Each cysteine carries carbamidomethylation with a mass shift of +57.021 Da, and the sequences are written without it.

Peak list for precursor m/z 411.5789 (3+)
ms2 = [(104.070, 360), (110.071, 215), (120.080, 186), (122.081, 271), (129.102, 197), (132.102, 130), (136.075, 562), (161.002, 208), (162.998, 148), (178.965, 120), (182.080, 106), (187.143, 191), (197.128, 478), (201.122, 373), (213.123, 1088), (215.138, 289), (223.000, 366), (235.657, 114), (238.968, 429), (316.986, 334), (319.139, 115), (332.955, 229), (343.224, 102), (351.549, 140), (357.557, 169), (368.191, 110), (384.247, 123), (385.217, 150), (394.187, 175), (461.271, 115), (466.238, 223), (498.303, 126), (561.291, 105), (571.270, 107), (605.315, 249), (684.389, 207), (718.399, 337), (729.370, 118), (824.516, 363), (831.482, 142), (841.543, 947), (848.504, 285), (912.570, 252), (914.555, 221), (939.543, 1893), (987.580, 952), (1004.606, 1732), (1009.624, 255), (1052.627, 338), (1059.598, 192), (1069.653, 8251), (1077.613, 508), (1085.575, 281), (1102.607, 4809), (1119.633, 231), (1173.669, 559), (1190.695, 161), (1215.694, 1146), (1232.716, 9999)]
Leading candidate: LDRILRQRY
Chance of being right: 99%
Modifications: none | Molecular formula: C54H93N19O14 | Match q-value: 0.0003 | Stretches of unproven order: L5-R6, Q7-R8
Annotated peaks:
| m/z | ion |
|---|---|
| 1232.716 | prec |
| 1102.607 | y8-NH3 |
| 1004.606 | y7 |
| 987.580 | y7-NH3 |
| 136.075 | Imm-Y |
| 201.122 | a2 |
| 718.399 | y5-NH3 |
| 848.504 | y6 |
| 605.315 | y4-NH3 |
| 1119.633 | y8 |
| 466.238 | y3 |
| 385.217 | b3 |
| 831.482 | y6-NH3 |
| 498.303 | b4 |
| 384.247 | b6^2+ |
| 368.191 | b3-NH3 |
| 182.080 | y1 |

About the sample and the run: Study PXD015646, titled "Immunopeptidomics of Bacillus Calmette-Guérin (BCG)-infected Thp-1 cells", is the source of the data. Experimental condition: organism: Homo sapiens infected with Mycobacterium bovis BCG; strain: THP-1; material: macrophage-like cells (PMA-differentiated); treatment: infection with BCG-GFP; extract: HLA class I-bound peptides (W6/32 immunoprecipitation); fraction: pooled odd HPLC fractions. The experiment did not involve protease digestion of the sample. Which instrument? Orbitrap Fusion Lumos.